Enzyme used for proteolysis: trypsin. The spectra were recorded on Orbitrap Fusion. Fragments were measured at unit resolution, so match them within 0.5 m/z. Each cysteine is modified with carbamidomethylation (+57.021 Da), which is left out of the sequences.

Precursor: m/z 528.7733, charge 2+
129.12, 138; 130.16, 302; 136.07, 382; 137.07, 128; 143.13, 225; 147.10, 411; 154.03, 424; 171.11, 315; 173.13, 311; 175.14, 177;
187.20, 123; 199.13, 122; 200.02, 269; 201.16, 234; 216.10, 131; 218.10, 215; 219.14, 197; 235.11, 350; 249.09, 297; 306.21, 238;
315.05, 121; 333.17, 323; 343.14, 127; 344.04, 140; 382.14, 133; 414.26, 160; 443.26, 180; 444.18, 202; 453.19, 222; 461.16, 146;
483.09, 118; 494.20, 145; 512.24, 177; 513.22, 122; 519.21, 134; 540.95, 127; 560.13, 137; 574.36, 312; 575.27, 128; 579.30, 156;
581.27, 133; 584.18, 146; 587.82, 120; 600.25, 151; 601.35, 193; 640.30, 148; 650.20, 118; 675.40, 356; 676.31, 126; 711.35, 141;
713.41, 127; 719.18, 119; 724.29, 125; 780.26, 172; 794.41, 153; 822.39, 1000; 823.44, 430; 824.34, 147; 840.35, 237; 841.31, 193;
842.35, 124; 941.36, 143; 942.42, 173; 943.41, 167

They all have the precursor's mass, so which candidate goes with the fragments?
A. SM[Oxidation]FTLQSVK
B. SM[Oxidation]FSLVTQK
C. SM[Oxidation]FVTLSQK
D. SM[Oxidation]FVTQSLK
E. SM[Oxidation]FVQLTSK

A fits best.

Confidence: almost certain
Peak identities: 129.12 -> y1-H2O, 147.10 -> y1, 235.11 -> b2, 333.17 -> y3, 382.14 -> b3, 443.26 -> y4-H2O, 461.16 -> y4, 483.09 -> b4, 574.36 -> y5, 575.27 -> y5 isotope, 675.40 -> y6, 676.31 -> y6 isotope, 724.29 -> b6, 822.39 -> y7, 823.44 -> y7 isotope